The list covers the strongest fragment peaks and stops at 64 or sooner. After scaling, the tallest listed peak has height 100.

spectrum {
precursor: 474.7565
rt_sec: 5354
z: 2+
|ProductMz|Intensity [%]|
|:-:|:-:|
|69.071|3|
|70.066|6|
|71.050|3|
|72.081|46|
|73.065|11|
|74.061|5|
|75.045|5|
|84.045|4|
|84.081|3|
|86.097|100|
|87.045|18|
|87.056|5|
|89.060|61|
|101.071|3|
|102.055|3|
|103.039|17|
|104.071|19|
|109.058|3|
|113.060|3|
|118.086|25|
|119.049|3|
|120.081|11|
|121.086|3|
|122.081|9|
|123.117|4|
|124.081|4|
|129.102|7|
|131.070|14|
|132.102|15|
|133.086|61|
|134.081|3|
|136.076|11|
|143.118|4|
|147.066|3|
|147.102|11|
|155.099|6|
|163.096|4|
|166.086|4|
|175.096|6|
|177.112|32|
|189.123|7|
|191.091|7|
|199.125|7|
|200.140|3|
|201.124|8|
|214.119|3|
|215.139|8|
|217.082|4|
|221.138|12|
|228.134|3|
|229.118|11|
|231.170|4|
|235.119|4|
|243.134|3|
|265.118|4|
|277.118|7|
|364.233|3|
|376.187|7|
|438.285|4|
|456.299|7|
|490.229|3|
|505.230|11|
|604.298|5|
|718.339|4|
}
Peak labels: 118.09 (y1), 231.17 (y2), 229.12 (b2), 376.19 (b3), 505.23 (b4), 604.30 (b5), 718.34 (b6), 201.12 (a2), 490.23 (int. FEVN), 72.08 (immonium V), 84.05 (immonium E-H2O), 86.10 (immonium L/I), 87.06 (immonium N), 102.06 (immonium E), 120.08 (immonium F)
Top hit: VEFEVNIV (secure)
Calculated monoisotopic mass: 947.4964 Da | Intensity explained: 36% | Source protein: Vacuolar protein sorting-associated protein 26C (VPS26C, O14972) | Species: Homo sapiens | Neutral mass: 947.498 Da

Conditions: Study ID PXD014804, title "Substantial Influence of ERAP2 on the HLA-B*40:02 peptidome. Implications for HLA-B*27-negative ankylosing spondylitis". The sample under study is from Homo sapiens. The sample: strain: HMy2.C1R transfected with HLA-B*40:02; material: B lymphoblastoid cells; extract: HLA class I-bound peptides (W6/32 immunoaffinity, acid elution). There was no protease digestion in this experiment. Data were collected with HCD fragmentation on Q Exactive.